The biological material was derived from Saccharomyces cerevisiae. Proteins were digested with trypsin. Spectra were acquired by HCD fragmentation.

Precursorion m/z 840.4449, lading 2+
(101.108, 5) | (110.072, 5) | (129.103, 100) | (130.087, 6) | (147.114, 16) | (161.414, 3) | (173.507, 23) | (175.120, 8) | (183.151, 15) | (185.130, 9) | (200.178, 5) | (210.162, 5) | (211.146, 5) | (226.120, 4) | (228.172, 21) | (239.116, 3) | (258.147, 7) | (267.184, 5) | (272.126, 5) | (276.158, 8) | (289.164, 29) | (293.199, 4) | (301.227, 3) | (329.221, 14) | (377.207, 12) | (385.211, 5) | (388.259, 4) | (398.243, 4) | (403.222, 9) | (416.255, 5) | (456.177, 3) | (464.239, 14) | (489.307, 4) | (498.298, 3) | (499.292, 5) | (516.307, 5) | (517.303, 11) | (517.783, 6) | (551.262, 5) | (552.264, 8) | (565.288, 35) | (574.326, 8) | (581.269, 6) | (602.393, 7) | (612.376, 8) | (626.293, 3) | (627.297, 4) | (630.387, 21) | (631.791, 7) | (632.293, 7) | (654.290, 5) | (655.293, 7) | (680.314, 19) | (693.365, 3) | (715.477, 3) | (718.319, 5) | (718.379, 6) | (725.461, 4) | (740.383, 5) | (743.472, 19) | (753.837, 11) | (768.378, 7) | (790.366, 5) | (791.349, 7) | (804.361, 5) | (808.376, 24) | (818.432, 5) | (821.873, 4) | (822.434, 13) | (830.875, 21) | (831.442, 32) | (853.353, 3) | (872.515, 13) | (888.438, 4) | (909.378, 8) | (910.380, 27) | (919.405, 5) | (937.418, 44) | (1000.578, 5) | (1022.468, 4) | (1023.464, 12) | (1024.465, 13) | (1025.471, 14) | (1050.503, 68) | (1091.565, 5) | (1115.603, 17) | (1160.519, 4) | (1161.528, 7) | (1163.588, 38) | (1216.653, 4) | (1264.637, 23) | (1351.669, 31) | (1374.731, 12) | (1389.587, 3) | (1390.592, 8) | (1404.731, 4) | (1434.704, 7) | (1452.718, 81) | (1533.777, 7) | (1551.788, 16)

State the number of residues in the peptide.
The peptide has 15 residues.

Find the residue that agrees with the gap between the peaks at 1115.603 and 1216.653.
Peak-to-peak difference 101.050; matches threonine (T), residue mass 101.048.

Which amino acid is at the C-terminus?
Lysine, K.

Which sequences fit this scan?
{"KVTSTLLEQDTSTEK": 0.99}

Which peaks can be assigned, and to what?
129.103 [y1-18]; 1452.718 [y13]; 1050.503 [y9]; 937.418 [y8]; 1163.588 [y10]; 565.288 [y5]; 831.442 [prec-18^2+]; 1351.669 [y12]; 808.376 [y7]; 1264.637 [y11]; 630.387 [b6]; 228.172 [b2]; 743.472 [b7]; 680.314 [y6]; 1115.603 [b10]; 1551.788 [y14]; 147.114 [y1]; 464.239 [y4]; 329.221 [b3]; 872.515 [b8]; 377.207 [y3]; 517.303 [b5]; 403.222 [internal TSTL]; 276.158 [y2]; 612.376 [b6-18]; 258.147 [y2-18]; 791.349 [y7-17]; 602.393 [a6]; 1533.777 [b14]; 1434.704 [y13-18]; 130.087 [y1-17]; 499.292 [b5-18]; 416.255 [b4]; 210.162 [b2-18]; 1000.578 [b9]; 200.178 [a2]; 101.108 [a1]; 211.146 [b2-17]; 919.405 [y8-18]; 790.366 [y7-18]; 1216.653 [b11]; 1404.731 [b13]; 489.307 [a5]; 725.461 [b7-18]; 398.243 [b4-18]; 388.259 [a4]; 715.477 [a7]; 301.227 [a3]

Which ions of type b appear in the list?
b2, b3, b4, b5, b6, b7, b8, b9, b10, b11, b13 and b14.